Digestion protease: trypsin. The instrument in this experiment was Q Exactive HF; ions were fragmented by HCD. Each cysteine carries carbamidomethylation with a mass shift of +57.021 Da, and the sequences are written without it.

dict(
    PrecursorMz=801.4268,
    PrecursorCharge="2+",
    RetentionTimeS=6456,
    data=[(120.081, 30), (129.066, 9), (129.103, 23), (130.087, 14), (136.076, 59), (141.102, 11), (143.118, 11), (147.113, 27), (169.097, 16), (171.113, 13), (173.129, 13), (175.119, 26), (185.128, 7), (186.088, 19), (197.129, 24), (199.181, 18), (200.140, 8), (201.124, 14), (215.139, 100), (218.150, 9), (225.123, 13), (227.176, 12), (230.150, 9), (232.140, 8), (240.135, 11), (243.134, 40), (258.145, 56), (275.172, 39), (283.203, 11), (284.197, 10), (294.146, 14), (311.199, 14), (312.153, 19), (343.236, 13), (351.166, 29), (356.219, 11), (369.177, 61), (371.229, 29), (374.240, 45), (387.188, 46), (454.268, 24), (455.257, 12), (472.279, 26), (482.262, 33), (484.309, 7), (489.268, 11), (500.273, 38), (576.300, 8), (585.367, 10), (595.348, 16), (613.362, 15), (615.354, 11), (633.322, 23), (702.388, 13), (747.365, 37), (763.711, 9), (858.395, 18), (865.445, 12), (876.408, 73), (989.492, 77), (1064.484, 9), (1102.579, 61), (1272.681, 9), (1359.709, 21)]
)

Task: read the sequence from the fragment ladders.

In neutral form, the 2+ precursor at m/z 801.4268 has a mass of 1600.839 Da.

y series, C-terminal end first, starting from the mass of water plus a proton (19.018):
y1 147.113: +128.095 = K
y2 218.150: +71.037 = A
y3 275.172: +57.022 = G
y4 374.240: +99.068 = V
y5 489.268: +115.028 = D
y6 576.300: +87.032 = S
y7 633.322: +57.022 = G
y8 747.365: +114.043 = N
y9 876.408: +129.043 = E
y10 989.492: +113.084 = L/I
y11 1102.579: +113.087 = L/I
y13 1272.681: +170.102 = a gap, perhaps A + V, or G + L/I
y14 1359.709: +87.028 = S
From the last y ion to the whole peptide (MH+): 242.14 = a gap, perhaps E + L/I, or K + N

b-ion ladder, read starting at the N-terminus, from a single proton (1.007):
b2 243.134: +242.127 = a gap, perhaps E + L/I, or K + N
b4 387.188: +144.054 = a gap, perhaps G + S
b5 500.273: +113.085 = L/I
b6 613.362: +113.089 = L/I

From b 387.188, y 1272.681 and the neutral mass: 57.02 = G

Sequence with mass gaps: {242.127}SGLLLENGSDVGAK. Read L as L or I.

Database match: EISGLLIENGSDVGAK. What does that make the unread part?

242.127 = EI (calculated 242.127)
Calculated mass 1600.831 Da; observed 1600.839 Da.

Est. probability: 99%
Marked peaks: 147.113: y_1, 218.150: y_2, 275.172: y_3, 374.240: y_4, 489.268: y_5, 576.300: y_6, 633.322: y_7, 747.365: y_8, 876.408: y_9, 989.492: y_10, 1102.579: y_11, 1272.681: y_13, 1359.709: y_14, 243.134: b_2, 387.188: b_4, 500.273: b_5, 613.362: b_6, 129.103: y_1-H2O, 130.087: y_1-NH3, 200.140: y_2-H2O, 201.124: y_2-NH3, 258.145: y_3-NH3, 858.395: y_9-H2O, 225.123: b_2-H2O, 312.153: b_3-H2O, 369.177: b_4-H2O, 482.262: b_5-H2O, 595.348: b_6-H2O, 215.139: a_2, 472.279: a_5, 129.066: GA internal, 143.118: GL-CO internal, 171.113: GL internal, 199.181: LL-CO internal, 227.176: LL internal, 284.197: GLL internal, 356.219: LIE internal, 371.229: ISGL internal